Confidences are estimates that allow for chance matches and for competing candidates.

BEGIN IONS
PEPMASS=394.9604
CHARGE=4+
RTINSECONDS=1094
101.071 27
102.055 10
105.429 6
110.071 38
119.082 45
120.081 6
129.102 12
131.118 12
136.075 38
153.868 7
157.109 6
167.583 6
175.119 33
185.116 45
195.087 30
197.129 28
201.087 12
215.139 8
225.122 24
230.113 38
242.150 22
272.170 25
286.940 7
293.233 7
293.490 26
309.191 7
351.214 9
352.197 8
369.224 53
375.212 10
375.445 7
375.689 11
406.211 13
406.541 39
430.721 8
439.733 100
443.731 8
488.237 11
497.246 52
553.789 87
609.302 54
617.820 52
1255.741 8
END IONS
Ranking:
- TQLQLDERSHPPR (prob. 0.99)
Monoisotopic mass: 1575.8118 Da | Share of listed intensity explained: 67% | Backbone bonds with an ion: 9 of 12 | Source protein: Tricarboxylate transport protein, mitochondrial (SLC25A1, P53007) | Organism: Homo sapiens | Residues the ladder does not order: T1-Q2, R8-H10
Annotation:
* 101.07 = immonium Q
* 102.06 = immonium E
* 110.07 = immonium H
* 157.11 = y1-H2O
* 175.12 = y1
* 185.12 = y3(2+)
* 230.11 = b2
* 242.15 = int(QL)
* 272.17 = y2
* 293.49 = y7(3+)
* 351.21 = y3-H2O
* 352.20 = y3-NH3
* 369.22 = y3
* 375.21 = y6(2+)
* 439.73 = y7(2+)
* 488.24 = y8-H2O(2+)
* 497.25 = y8(2+)
* 553.79 = y9(2+)
* 609.30 = y10-NH3(2+)
* 617.82 = y10(2+)

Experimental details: This sample is of Homo sapiens origin. Sample details: method: Q Exactive, LC-MS/MS. Digestion was done with trypsin. Fragmentation used: HCD.